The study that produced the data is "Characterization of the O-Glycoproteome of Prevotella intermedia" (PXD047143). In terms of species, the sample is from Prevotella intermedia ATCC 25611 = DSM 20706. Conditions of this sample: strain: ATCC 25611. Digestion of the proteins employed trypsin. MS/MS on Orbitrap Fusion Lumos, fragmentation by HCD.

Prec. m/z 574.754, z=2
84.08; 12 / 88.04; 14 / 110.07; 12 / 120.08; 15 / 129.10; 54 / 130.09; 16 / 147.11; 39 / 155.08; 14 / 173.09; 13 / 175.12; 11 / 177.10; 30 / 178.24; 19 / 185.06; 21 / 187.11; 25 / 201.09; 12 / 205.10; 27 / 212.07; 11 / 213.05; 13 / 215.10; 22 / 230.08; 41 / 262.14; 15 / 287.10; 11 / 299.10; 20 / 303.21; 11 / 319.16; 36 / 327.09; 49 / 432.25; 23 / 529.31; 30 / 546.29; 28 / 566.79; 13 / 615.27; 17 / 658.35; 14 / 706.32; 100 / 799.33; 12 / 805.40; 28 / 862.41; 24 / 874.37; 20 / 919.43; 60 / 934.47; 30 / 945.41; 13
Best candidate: DNGGVC[Carbamidomethyl]NLGDK
Match confidence: 99%
Competing matches: none close
Modifications: carbamidomethylation on C6
Share of listed intensity explained: 56%
Precursor neutral mass: 1147.493 Da
Residues whose order the peaks leave open: D1-N2, G4-V5
What each peak is: 84.08 imm K-NH3; 88.04 a(1); 129.10 y(1)-H2O; 130.09 y(1)-NH3; 147.11 y(1); 212.07 b(2)-H2O; 213.05 b(2)-NH3; 230.08 b(2); 262.14 y(2); 287.10 b(3); 319.16 y(3); 327.09 b(4)-NH3; 432.25 y(4); 546.29 y(5); 706.32 y(6); 862.41 y(8); 919.43 y(9)